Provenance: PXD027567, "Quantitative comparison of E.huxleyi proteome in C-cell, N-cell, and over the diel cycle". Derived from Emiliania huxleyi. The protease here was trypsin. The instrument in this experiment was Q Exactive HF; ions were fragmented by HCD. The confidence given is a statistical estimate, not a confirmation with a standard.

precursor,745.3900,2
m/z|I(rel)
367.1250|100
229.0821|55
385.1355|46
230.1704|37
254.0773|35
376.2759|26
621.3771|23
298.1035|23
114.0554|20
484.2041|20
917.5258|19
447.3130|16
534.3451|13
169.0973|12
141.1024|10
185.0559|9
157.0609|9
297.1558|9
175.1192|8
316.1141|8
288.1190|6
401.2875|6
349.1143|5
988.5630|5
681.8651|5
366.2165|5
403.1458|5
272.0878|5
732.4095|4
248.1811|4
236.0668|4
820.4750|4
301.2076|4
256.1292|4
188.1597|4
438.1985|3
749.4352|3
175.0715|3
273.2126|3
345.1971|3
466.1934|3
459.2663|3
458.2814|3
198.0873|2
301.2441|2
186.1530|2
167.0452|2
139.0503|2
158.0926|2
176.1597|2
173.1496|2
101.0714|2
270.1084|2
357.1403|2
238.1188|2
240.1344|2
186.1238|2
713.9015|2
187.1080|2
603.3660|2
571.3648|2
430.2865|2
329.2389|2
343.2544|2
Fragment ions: b2 (229.0821); b4-H2O (385.1355); intact tag (230.1704); y1 (376.2759); y4 (621.3771); b3-H2O (298.1035); b1 (114.0554); b5-H2O (484.2041); y7 (917.5258); y2 (447.3130); y3 (534.3451); int. AP (169.0973); int. AP-CO (141.1024); int. SS-H2O (157.0609); int. PAQ (297.1558); b3 (316.1141); a3 (288.1190); y8 (988.5630); b4 (403.1458); y5-NH3 (732.4095); y6 (820.4750); y5 (749.4352); int. SS (175.0715); y7^2+ (459.2663); imm(Q) (101.0714); int. APA (240.1344); int. SV (187.1080); y4-H2O (603.3660); y2-NH3 (430.2865)
Interpretation: [Acetyl]-ADSSVAPAQSSAK[TMT6plex]
P(correct): 99%
Also possible: -
Elemental formula: C59[13C]4H105N16[15N]O24; Precursor mass error: +2.1 ppm; Intensity explained: 61%; Protein: Uncharacterized protein (EHUX00137_LOCUS34297, R1DBQ2); Protein's organism: Emiliania huxleyi